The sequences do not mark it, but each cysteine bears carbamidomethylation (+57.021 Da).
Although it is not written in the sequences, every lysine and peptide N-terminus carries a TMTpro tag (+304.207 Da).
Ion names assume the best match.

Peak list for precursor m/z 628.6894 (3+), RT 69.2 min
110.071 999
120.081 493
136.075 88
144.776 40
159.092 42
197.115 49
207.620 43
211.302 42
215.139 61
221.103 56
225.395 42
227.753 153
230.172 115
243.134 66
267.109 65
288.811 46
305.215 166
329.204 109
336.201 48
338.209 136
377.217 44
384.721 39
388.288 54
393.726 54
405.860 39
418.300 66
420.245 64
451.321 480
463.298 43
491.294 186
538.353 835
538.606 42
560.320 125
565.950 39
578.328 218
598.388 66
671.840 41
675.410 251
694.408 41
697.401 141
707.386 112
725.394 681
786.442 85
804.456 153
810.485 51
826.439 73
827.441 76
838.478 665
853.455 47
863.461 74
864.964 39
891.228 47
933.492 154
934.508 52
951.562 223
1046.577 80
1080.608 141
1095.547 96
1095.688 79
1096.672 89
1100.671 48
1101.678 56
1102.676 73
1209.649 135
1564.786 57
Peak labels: Imm-H = 110.071, Imm-F = 120.081, Imm-W = 159.092, LE-CO internal = 215.139, LE internal = 243.134, EH internal = 267.109, whole tag = 305.215, y3-H2O^2+ = 329.204, y3^2+ = 338.209, y4-H2O^2+ = 393.726, y1 = 451.321, a1 = 463.298, b1 = 491.294, y2 = 538.353, b2-H2O = 560.320, b2 = 578.328, y3 = 675.410, a3 = 697.401, b3-H2O = 707.386, b3 = 725.394, y4-H2O = 786.442, y4 = 804.456, a4 = 810.485, b4 = 838.478, y5 = 933.492, b5 = 951.562, y6 = 1046.577, b6 = 1080.608, b7 = 1209.649
Rank 1: WSFLLEEHSK
Est. probability: 99%
Modifications: only the fixed ones; Monoisotopic mass: 1883.0438 Da; Precursor mass error: +1.3 ppm; Share of listed intensity explained: 76%; Bonds covered: 9 of 9; Observed mass: 1883.046 Da; Stretches of unproven order: none

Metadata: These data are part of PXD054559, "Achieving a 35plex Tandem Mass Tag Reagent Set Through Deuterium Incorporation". The sample comes from Homo sapiens. Conditions of this sample: material: cells. Proteolysis: trypsin. MS2 fragmentation method: HCD.